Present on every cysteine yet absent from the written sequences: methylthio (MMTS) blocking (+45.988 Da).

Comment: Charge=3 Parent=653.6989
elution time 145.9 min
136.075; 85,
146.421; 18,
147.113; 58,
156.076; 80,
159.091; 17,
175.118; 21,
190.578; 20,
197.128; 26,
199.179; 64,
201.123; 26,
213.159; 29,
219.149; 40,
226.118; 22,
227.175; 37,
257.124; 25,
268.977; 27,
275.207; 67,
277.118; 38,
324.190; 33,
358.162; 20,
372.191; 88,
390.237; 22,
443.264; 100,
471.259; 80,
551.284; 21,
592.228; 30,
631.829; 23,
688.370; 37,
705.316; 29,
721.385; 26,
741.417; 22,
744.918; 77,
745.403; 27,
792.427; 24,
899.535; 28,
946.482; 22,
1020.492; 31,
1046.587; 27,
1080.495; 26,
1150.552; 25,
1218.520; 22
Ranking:
  [Gln->pyro-Glu]-QLFVLLSTKDEQAIDKK [99%]
Error: +1.2 ppm; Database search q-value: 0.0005; From protein: General negative regulator of transcription subunit 1 (CDC39, P25655); Protein positions: 862-878; Species: Saccharomyces cerevisiae; Order not fixed by the main ion series: Q1-F3, S7-K9, D10-I14
Labelled peaks: 147.113 = y1, 275.207 = y2, 390.237 = y3, 946.482 = y8, 631.829 = y11²⁺, 688.370 = y12²⁺, 744.918 = y13²⁺, 372.191 = b3, 471.259 = b4, 197.128 = a2, 443.264 = a4

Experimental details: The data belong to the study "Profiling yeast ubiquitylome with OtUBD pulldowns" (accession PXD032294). In terms of species, the sample is from Saccharomyces cerevisiae. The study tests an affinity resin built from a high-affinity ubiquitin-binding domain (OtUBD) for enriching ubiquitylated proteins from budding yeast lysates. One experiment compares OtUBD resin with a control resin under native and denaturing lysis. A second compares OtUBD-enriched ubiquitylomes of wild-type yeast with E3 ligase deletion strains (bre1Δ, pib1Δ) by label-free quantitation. The sample: material: whole cell lysate, affinity pulldown eluate; medium: YPD; time: mid-exponential phase. Protease for the digest: trypsin. What were the spectra measured on? Q Exactive.